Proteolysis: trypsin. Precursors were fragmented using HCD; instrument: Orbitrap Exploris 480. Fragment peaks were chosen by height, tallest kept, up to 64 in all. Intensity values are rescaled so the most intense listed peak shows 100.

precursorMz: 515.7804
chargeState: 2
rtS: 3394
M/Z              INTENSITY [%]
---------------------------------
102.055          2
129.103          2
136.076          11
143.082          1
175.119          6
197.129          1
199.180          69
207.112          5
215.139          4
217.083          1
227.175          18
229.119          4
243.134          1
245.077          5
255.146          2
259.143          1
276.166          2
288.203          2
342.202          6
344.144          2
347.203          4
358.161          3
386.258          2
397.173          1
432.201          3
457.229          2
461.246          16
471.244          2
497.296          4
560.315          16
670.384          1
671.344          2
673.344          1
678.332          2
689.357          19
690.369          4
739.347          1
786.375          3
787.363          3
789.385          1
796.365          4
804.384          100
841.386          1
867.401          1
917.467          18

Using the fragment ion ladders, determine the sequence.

With a charge of 2+, the precursor at m/z 515.7804 amounts to 1029.546 Da as a neutral molecule.

y ladder, starting at 19.018 for water plus a proton, read from the C-terminus:
y1 175.119: +156.101 = R
y2 276.166: +101.047 = T
y3 347.203: +71.037 = A
y4 461.246: +114.043 = N
y5 560.315: +99.069 = V
y6 689.357: +129.042 = E
y7 804.384: +115.027 = D
y8 917.467: +113.083 = L/I
From the final y ion to the whole peptide (MH+): 113.09 = L/I

Reading the b ions from the N-terminus, with a proton (1.007) as the start:
b2 227.175: +226.168 = possibly L/I + L/I
b3 342.202: +115.027 = D
b4 471.244: +129.042 = E

Sequence matched: LLDEVNATR (theoretical mass 1029.545 Da). Telling L from I takes more than these masses.

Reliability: 99%
Peaks accounted for: y1 +R at 175.12; y2 +T at 276.17; y3 +A at 347.20; y4 +N at 461.25; y5 +V at 560.32; y6 +E at 689.36; y7 +D at 804.38; y8 +L at 917.47; b2 +LL at 227.18; b3 +D at 342.20; b4 +E at 471.24; y2-NH3 at 259.14; y6-H2O at 671.34; y7-H2O at 786.38; y7-NH3 at 787.36; a2 at 199.18; internal DE-CO at 217.08; internal LD at 229.12; internal DE at 245.08; internal DEV at 344.14; internal LDE at 358.16; internal LDEV at 457.23; imm. E at 102.06